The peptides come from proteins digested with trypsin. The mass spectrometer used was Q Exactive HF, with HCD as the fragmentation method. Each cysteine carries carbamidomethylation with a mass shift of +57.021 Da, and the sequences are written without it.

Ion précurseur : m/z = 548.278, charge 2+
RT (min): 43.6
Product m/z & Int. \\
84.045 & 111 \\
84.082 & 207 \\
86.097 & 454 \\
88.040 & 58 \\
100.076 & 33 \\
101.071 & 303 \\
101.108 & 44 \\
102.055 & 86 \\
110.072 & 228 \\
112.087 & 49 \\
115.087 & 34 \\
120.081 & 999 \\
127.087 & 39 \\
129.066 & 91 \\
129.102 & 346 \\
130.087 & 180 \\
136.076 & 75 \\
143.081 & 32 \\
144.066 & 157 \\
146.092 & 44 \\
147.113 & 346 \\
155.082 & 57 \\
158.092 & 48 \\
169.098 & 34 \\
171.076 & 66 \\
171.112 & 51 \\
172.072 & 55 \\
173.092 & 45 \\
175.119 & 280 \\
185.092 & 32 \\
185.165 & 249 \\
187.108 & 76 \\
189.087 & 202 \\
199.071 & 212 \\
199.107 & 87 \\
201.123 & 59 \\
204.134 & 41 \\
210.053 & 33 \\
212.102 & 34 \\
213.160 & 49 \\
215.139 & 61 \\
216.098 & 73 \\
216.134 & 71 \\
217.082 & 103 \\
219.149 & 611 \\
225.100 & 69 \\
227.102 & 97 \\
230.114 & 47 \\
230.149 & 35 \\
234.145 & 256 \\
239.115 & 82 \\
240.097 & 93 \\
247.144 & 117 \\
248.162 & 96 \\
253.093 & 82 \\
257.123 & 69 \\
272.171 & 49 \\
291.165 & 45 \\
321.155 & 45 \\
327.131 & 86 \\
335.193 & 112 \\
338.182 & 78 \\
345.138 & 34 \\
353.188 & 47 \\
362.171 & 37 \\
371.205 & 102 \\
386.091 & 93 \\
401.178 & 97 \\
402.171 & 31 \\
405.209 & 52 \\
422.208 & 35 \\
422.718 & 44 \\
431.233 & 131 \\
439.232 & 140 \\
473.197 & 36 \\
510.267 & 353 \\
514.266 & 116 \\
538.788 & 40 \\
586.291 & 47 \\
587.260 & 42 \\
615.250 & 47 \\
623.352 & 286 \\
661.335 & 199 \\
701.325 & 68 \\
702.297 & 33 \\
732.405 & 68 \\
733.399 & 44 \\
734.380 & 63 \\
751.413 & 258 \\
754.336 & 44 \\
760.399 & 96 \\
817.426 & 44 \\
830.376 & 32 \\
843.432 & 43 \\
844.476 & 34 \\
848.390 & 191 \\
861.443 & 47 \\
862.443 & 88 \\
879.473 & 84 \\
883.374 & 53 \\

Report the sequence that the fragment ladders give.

Precursor at m/z 548.278 and 2+, hence neutral mass 1094.541 Da.

y ions read from the C-terminal end; the starting point is water plus a proton (19.018):
y1 175.119: +156.101 = R
y2 338.182: +163.063 = Y
y3 439.232: +101.050 = T
y4 510.267: +71.035 = A
y5 623.352: +113.085 = L/I
y6 751.413: +128.061 = Q
y7 879.473: +128.060 = Q
What is left from the last y ion to MH+: 216.08 = a gap, perhaps D + T, or E + S

b ladder (N-terminus first), start = proton (1.007):
b2 217.082: +216.075 = a gap, perhaps D + T, or E + S
b3 345.138: +128.056 = Q
b4 473.197: +128.059 = Q
b5 586.291: +113.094 = L/I

Putting the steps together: <gap 216.075>QQLATYR. This is not a full sequence. Leu and Ile weigh the same, so both are written L.

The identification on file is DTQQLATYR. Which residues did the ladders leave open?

The gap of 216.075 is DT, calculated 216.075.
The whole peptide comes to 1094.536 Da, against 1094.541 measured.

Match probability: 0.99
Explained peaks:
| m/z | ion |
|---|---|
| 175.119 | y1 |
| 338.182 | y2 |
| 439.232 | y3 |
| 510.267 | y4 |
| 623.352 | y5 |
| 751.413 | y6 |
| 879.473 | y7 |
| 217.082 | b2 |
| 345.138 | b3 |
| 473.197 | b4 |
| 586.291 | b5 |
| 158.092 | y1-17 |
| 321.155 | y2-17 |
| 422.208 | y3-17 |
| 733.399 | y6-18 |
| 734.380 | y6-17 |
| 861.443 | y7-18 |
| 862.443 | y7-17 |
| 431.233 | y7-18^2+ |
| 199.071 | b2-18 |
| 327.131 | b3-18 |
| 88.040 | a1 |
| 189.087 | a2 |
| 84.045 | imm(Q-17) |
| 86.097 | imm(L/I) |
| 101.071 | imm(Q) |
| 112.087 | imm(R-17) |
| 136.076 | imm(Y) |
Probable second peptide in the scan: REDIFVTSK (2+, m/z 547.80): y1 147.113, y2 234.145, y3 335.193, b3 401.178, b4 514.266, b5 661.335, b6 760.399